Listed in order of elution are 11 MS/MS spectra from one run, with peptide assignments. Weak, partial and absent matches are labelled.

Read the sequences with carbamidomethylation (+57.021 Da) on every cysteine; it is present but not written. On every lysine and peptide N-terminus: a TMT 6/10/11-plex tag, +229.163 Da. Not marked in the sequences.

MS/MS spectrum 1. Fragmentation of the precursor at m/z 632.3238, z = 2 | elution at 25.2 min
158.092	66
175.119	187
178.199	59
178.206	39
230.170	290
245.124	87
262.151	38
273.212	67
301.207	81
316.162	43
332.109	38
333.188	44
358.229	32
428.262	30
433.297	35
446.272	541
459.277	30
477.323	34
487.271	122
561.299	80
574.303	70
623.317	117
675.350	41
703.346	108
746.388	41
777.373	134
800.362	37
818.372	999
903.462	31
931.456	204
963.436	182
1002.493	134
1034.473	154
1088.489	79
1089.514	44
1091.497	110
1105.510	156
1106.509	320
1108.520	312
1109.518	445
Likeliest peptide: AGESEDLASR, 0.99
Matched intensity: 68%
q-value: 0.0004
From protein: Golgin subfamily A member 2 (Golga2, Q921M4)
Residues: 248-257
Protein's organism: Mus musculus
Order taken from the database: none
What each peak is: 158.092 -> y(1)-NH3, 175.119 -> y(1), 230.170 -> tag ion, 245.124 -> y(2)-NH3, 262.151 -> y(2), 273.212 -> a(1), 301.207 -> b(1), 316.162 -> y(3)-NH3, 332.109 -> int SED, 333.188 -> y(3), 358.229 -> b(2), 428.262 -> y(4)-H2O, 446.272 -> y(4), 459.277 -> a(3), 487.271 -> b(3), 561.299 -> y(5), 574.303 -> b(4), 623.317 -> prec-H2O(2+), 675.350 -> a(5), 703.346 -> b(5), 777.373 -> y(7), 800.362 -> b(6)-H2O, 818.372 -> b(6), 903.462 -> a(7), 931.456 -> b(7), 963.436 -> y(9), 1002.493 -> b(8)

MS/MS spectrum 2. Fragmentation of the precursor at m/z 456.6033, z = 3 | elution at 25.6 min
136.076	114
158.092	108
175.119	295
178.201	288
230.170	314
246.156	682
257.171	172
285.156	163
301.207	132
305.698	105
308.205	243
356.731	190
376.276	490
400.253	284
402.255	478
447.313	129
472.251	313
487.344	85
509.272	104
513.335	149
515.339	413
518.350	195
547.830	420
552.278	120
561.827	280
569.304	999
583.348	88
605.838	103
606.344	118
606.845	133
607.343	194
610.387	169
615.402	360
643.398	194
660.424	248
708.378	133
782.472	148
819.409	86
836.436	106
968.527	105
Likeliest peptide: ATLQRPPEAR, 0.99
Matched intensity: 59%
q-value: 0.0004
From protein: Ubiquitin carboxyl-terminal hydrolase 40 (Usp40, Q8BWR4)
Residues: 482-491
Protein's organism: Mus musculus
Order taken from the database: P7-E8
What each peak is: 158.092 -> y(1)-NH3, 175.119 -> y(1), 230.170 -> tag ion, 246.156 -> y(2), 285.156 -> y(5)(2+), 301.207 -> b(1), 400.253 -> b(5)(2+), 402.255 -> b(2), 472.251 -> y(4), 487.344 -> a(3), 515.339 -> b(3), 552.278 -> y(5)-NH3, 561.827 -> b(8)(2+), 569.304 -> y(5), 615.402 -> a(4), 643.398 -> b(4), 708.378 -> y(6)-NH3, 782.472 -> b(5)-NH3, 836.436 -> y(7)-NH3

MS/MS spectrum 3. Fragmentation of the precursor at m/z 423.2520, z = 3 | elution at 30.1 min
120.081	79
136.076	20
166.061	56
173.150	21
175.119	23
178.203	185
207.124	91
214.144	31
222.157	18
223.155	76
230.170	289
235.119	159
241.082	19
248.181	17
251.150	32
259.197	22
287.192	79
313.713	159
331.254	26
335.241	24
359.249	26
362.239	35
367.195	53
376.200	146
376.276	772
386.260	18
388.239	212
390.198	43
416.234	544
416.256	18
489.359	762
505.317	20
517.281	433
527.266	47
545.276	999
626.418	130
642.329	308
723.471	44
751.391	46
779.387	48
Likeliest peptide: GEEPHIK, 0.99
Matched intensity: 87%
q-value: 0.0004
From protein: Transcription factor SOX-5 (Sox5, P35710)
Residues: 717-723
Protein's organism: Mus musculus
Order taken from the database: none
What each peak is: 207.124 -> int PH-CO, 223.155 -> int HI-CO, 230.170 -> tag ion, 235.119 -> int PH, 251.150 -> int HI, 259.197 -> a(1), 287.192 -> b(1), 313.713 -> y(3)(2+), 359.249 -> y(1)-NH3, 362.239 -> y(4)(2+), 376.276 -> y(1), 388.239 -> a(2), 390.198 -> b(5)(2+), 416.234 -> b(2), 489.359 -> y(2), 517.281 -> a(3), 527.266 -> b(3)-H2O, 545.276 -> b(3), 626.418 -> y(3), 642.329 -> b(4), 723.471 -> y(4), 751.391 -> a(5), 779.387 -> b(5)

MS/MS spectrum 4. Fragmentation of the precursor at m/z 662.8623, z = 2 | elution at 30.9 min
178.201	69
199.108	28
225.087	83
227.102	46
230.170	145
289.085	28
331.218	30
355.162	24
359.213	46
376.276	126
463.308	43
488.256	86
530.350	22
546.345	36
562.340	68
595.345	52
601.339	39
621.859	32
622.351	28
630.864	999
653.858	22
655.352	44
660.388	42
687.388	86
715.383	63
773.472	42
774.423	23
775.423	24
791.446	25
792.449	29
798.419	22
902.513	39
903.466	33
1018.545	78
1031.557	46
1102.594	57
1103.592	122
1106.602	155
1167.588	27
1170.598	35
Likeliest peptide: EELNM[Oxidation]SK, 0.90
Matched intensity: 61%
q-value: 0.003
From protein: Deubiquitinating protein VCPIP1 (Vcpip1, Q8CDG3)
Residues: 704-710
Protein's organism: Mus musculus
Order taken from the database: none
What each peak is: 230.170 -> tag ion, 331.218 -> a(1), 359.213 -> b(1), 376.276 -> y(1), 463.308 -> y(2), 488.256 -> b(2), 546.345 -> y(3)-CH4SO, 601.339 -> b(3), 630.864 -> prec-CH4SO(2+), 653.858 -> prec-H2O(2+), 660.388 -> y(4)-CH4SO, 687.388 -> a(4), 715.383 -> b(4), 773.472 -> y(5)-CH4SO, 798.419 -> b(5)-CH4SO, 902.513 -> y(6)-CH4SO

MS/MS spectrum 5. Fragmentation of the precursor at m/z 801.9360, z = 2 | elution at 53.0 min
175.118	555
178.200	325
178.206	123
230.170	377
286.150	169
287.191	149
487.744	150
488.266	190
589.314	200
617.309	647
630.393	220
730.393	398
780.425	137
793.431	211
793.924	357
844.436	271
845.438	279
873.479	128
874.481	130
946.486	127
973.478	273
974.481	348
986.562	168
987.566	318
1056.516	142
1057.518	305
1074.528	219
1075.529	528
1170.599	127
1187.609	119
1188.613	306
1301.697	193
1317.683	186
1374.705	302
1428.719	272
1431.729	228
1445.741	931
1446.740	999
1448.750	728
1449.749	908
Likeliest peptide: GSNELNETLLQR, 0.99
Matched intensity: 36%
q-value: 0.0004
From protein: Aromatic-L-amino-acid decarboxylase (Ddc, O88533)
Residues: 415-426
Protein's organism: Mus musculus
Order taken from the database: S2-N3, L10-Q11
What each peak is: 175.118 -> y(1), 230.170 -> tag ion, 286.150 -> y(2)-NH3, 287.191 -> b(1), 488.266 -> b(3), 589.314 -> a(4), 617.309 -> b(4), 630.393 -> y(5), 730.393 -> b(5), 844.436 -> b(6), 845.438 -> b(6)+i, 873.479 -> y(7), 874.481 -> y(7)+i, 973.478 -> b(7), 986.562 -> y(8), 1056.516 -> b(8)-H2O, 1074.528 -> b(8), 1187.609 -> b(9)

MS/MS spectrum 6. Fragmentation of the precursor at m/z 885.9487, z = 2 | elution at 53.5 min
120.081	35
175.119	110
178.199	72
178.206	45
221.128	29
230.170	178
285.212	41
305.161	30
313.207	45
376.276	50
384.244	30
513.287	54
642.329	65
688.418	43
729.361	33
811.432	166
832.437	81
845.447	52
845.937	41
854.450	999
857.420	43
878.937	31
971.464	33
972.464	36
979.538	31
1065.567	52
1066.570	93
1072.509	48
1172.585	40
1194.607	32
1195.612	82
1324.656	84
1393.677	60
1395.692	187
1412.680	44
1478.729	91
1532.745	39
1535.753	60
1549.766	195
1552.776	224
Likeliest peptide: M[Oxidation]AEESQNTVLTFR, 0.90
Matched intensity: 21%
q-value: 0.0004
From protein: Aldehyde oxidase 3 (Aox3, G3X982)
Residues: 225-237
Protein's organism: Mus musculus
Order taken from the database: M1-E3, S5-F12
What each peak is: 120.081 -> F immonium, 175.119 -> y(1), 230.170 -> tag ion, 305.161 -> y(2)-NH3, 384.244 -> b(2)-CH4SO, 513.287 -> b(3)-CH4SO, 642.329 -> b(4)-CH4SO, 729.361 -> b(5)-CH4SO, 857.420 -> b(6)-CH4SO, 971.464 -> b(7)-CH4SO, 972.464 -> b(7)-CH4SO+i, 1065.567 -> y(9), 1072.509 -> b(8)-CH4SO, 1194.607 -> y(10)

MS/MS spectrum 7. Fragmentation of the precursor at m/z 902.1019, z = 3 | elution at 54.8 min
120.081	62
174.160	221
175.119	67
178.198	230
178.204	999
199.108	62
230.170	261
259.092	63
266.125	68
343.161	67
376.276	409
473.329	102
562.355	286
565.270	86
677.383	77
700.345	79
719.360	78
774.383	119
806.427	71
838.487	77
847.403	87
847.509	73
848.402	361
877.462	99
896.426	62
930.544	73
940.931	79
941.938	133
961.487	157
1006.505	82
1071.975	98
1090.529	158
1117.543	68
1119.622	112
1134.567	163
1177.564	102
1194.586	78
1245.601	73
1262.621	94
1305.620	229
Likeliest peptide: LSCEELESQHQQEAEDWK, 0.99
Matched intensity: 55%
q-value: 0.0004
From protein: GRIP and coiled-coil domain-containing protein 1 (Gcc1, Q9D4H2)
Residues: 536-553
Protein's organism: Mus musculus
Order taken from the database: L1-E4
What each peak is: 230.170 -> tag ion, 259.092 -> int EE, 266.125 -> int QH, 376.276 -> y(1), 562.355 -> y(2), 677.383 -> y(3), 700.345 -> y(9)(2+), 719.360 -> b(4), 806.427 -> y(4), 848.402 -> b(5), 877.462 -> y(5), 896.426 -> prec-NH3(3+), 940.931 -> b(14)-H2O(2+), 961.487 -> b(6), 1006.505 -> y(6), 1071.975 -> b(16)(2+), 1090.529 -> b(7), 1117.543 -> y(7)-NH3, 1134.567 -> y(7), 1177.564 -> b(8), 1245.601 -> y(8)-NH3, 1262.621 -> y(8), 1305.620 -> b(9)

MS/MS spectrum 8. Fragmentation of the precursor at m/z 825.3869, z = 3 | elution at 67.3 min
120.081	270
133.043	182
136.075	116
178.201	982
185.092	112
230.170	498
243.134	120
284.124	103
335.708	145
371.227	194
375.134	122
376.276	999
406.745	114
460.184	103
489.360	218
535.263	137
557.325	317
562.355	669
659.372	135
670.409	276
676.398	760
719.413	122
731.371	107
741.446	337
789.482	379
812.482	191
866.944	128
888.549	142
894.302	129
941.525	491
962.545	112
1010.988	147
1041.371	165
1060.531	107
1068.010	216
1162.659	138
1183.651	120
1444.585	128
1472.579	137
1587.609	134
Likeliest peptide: AQQLAAELEVEM[Oxidation]MADM[Oxidation]YNR, 0.35; else AQQLAAELEVEMM[Oxidation]ADM[Oxidation]YNR, 0.30; else AQQLAAELEVEM[Oxidation]M[Oxidation]ADMYNR, 0.25
From protein: Mitochondrial import inner membrane translocase subunit Tim10 (Timm10, P62073)
Residues: 6-24
Protein's organism: Mus musculus
What each peak is (top candidate): 136.075 -> Y immonium, 230.170 -> tag ion, 535.263 -> y(4)-CH4SO, 557.325 -> b(3), 670.409 -> b(4), 741.446 -> b(5), 812.482 -> b(6), 941.525 -> b(7), 1183.651 -> b(9)

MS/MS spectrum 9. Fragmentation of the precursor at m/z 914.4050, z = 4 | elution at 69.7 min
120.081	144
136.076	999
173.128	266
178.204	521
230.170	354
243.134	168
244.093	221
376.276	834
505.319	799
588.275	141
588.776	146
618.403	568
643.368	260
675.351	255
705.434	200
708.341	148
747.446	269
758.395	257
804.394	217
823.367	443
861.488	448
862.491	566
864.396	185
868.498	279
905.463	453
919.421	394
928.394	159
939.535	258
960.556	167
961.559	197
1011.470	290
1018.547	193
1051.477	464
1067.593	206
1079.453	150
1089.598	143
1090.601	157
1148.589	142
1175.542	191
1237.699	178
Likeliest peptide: SEFDDIDMSNPNCVVIADAGEAFSYQNM[Oxidation]NR, 0.60; else anything else, 0.40
What each peak is: 120.081 -> F immonium, 136.076 -> Y immonium, 230.170 -> tag ion, 244.093 -> int DAG, 708.341 -> b(4), 823.367 -> b(5), 864.396 -> y(7)-CH4SO, 928.394 -> y(7), 1011.470 -> y(8)-CH4SO, 1051.477 -> b(7), 1079.453 -> y(19)-NH3(2+)

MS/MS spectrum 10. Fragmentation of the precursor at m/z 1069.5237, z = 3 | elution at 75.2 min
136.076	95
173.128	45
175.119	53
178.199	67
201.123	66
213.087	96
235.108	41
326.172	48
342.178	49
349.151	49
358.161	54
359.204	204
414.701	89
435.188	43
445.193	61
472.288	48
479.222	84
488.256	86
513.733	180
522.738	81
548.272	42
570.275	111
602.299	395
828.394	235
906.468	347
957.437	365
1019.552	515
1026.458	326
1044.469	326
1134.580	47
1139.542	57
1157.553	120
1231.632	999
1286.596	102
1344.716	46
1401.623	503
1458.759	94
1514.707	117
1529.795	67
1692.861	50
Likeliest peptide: EENPEESIEDIYANIPDLPSSYIPSR, 0.99
Matched intensity: 90%
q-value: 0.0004
From protein: Palmdelphin (Palmd, Q9JHU2)
Residues: 129-154
Protein's organism: Mus musculus
Order taken from the database: E1-E2, P4-E5, P19-Y22, P24-S25
What each peak is: 136.076 -> Y immonium, 173.128 -> int SI-CO, 175.119 -> y(1), 201.123 -> int SI, 213.087 -> int PD, 235.108 -> int YA, 326.172 -> int IPD, 342.178 -> y(3)-NH3, 349.151 -> int YAN, 358.161 -> int IED, 359.204 -> y(3), 435.188 -> int PSSY, 445.193 -> int SIED, 472.288 -> y(4), 488.256 -> b(2), 548.272 -> int PSSYI, 602.299 -> b(3), 828.394 -> b(5), 906.468 -> y(8), 957.437 -> b(6), 1019.552 -> y(9), 1026.458 -> b(7)-H2O, 1044.469 -> b(7), 1134.580 -> y(10), 1139.542 -> b(8)-H2O, 1157.553 -> b(8), 1231.632 -> y(11), 1286.596 -> b(9), 1344.716 -> y(12), 1401.623 -> b(10), 1458.759 -> y(13), 1514.707 -> b(11), 1529.795 -> y(14), 1692.861 -> y(15)

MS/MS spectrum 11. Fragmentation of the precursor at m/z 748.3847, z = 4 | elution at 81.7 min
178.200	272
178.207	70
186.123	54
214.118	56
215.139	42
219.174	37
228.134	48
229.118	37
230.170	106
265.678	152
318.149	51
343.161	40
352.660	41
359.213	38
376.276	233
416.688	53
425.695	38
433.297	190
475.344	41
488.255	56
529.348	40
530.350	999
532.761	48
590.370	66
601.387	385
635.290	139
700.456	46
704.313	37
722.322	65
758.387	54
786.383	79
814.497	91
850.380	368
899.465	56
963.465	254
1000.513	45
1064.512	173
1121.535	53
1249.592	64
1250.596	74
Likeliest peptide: EEM[Oxidation]SQLTGQNSGDVNVEINVAPGK, 0.99
Matched intensity: 83%
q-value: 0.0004
From protein: Keratin, type I cytoskeletal 9 (KRT9, P35527)
Residues: 294-317
Protein's organism: Homo sapiens
Order taken from the database: N10-I18
What each peak is: 186.123 -> int VN-CO, 214.118 -> int VN, 215.139 -> int LT, 228.134 -> int IN, 229.118 -> int VE, 230.170 -> tag ion, 265.678 -> y(3)(2+), 343.161 -> int NVE, 359.213 -> b(1), 376.276 -> y(1), 433.297 -> y(2), 488.255 -> b(2), 530.350 -> y(3), 601.387 -> y(4), 635.290 -> b(3), 700.456 -> y(5), 704.313 -> b(4)-H2O, 722.322 -> b(4), 786.383 -> b(5)-CH4SO, 814.497 -> y(6), 850.380 -> b(5), 899.465 -> b(6)-CH4SO, 963.465 -> b(6), 1000.513 -> b(7)-CH4SO, 1064.512 -> b(7), 1121.535 -> b(8), 1249.592 -> b(9), 1250.596 -> b(9)+i

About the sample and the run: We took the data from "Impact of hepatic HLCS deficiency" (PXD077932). The origin of the sample is Mus musculus. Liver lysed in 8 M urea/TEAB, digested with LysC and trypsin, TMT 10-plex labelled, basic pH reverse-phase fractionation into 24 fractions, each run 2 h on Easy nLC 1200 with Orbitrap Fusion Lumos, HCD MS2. The sample: run type: fraction series; material: liver; genotype: Hlcs floxed; time: 24 h fasted; tmt mix: eGFP-injected control and iCre-injected Hlcs liver knockout; fraction: 19. Protein digestion was performed with trypsin. Acquired on Orbitrap Fusion Lumos with HCD.